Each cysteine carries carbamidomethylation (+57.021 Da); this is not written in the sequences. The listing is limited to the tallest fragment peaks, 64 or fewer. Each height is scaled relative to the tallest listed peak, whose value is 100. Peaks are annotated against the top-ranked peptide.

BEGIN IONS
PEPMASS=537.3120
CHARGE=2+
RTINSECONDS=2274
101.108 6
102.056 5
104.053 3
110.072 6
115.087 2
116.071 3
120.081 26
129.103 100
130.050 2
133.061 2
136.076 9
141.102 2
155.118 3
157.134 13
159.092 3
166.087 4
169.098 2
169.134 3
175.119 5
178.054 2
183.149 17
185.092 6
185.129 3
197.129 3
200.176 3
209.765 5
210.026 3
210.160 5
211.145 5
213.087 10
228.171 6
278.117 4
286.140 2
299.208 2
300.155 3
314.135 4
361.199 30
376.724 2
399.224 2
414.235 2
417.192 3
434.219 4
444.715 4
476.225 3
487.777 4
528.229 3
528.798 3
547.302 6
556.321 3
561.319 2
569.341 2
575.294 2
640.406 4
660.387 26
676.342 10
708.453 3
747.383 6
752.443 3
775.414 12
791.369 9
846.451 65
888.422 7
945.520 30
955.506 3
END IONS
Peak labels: 278.117 = y2 | 434.219 = y3 | 547.302 = y4 | 660.387 = y5 | 775.414 = y6 | 846.451 = y7 | 945.520 = y8 | 228.171 = b2 | 299.208 = b3 | 414.235 = b4 | 640.406 = b6 | 417.192 = y3-NH3 | 210.160 = b2-H2O | 211.145 = b2-NH3 | 101.108 = a1 | 200.176 = a2 | 528.798 = prec-NH3²⁺ | 286.140 = int(VAD) | 300.155 = int(ADL) | 399.224 = int(VADL)
Sequence: KVADLLRCV [0.99]
Calculated mass: 1072.6063 Da | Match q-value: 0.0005 | Observed mass: 1072.609 Da | Stretches of unproven order: C8-V9

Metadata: The sample is from Macrostomum lignano. Experimental condition: strain: DV1; material: tail tissue; extract: deglycosylated. The protease used was Lys-N. The spectra come from Q Exactive, and fragmentation was by HCD.